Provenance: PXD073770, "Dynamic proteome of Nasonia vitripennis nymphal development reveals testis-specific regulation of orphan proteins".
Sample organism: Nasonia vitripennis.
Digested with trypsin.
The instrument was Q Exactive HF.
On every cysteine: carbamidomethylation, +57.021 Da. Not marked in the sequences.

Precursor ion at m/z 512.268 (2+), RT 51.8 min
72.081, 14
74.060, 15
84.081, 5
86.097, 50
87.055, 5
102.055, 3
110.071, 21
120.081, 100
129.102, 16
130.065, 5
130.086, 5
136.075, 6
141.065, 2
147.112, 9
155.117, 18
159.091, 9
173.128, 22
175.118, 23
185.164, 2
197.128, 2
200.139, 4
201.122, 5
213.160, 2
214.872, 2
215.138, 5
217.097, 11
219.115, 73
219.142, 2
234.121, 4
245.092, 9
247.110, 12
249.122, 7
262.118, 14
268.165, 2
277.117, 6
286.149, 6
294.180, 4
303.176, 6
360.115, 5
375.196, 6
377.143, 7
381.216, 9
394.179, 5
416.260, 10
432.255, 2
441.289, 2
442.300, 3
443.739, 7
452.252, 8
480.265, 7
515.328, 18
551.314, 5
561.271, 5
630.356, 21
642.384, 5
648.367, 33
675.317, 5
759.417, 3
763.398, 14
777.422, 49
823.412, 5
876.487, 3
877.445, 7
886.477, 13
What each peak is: 175.12 -> y1, 303.18 -> y2, 416.26 -> y3, 515.33 -> y4, 630.36 -> y5, 777.42 -> y6, 876.49 -> y7, 247.11 -> b2, 394.18 -> b3, 286.15 -> y2-NH3, 759.42 -> y6-H2O, 219.12 -> a2, 480.27 -> prec-CH4SO^2, 185.16 -> int(VI-CO), 213.16 -> int(VI), 72.08 -> V immonium, 86.10 -> L/I immonium, 120.08 -> F immonium
Peptide call: M[+15.9949]VFDVIQR
Conf.: 99%
Modifications: oxidation on M1; Molecular formula: C45H74N12O13S; Calculated mass: 1022.5219 Da; Explained intensity: 53%; Observed mass: 1022.521 Da
Likely co-fragmented peptide: FNDPVASFK, charge 2, m/z 512.76; its peaks: 147.11 -> y1, 262.12 -> b2, 294.18 -> y2, 377.14 -> b3, 452.25 -> y4, 551.31 -> y5, 648.37 -> y6, 763.40 -> y7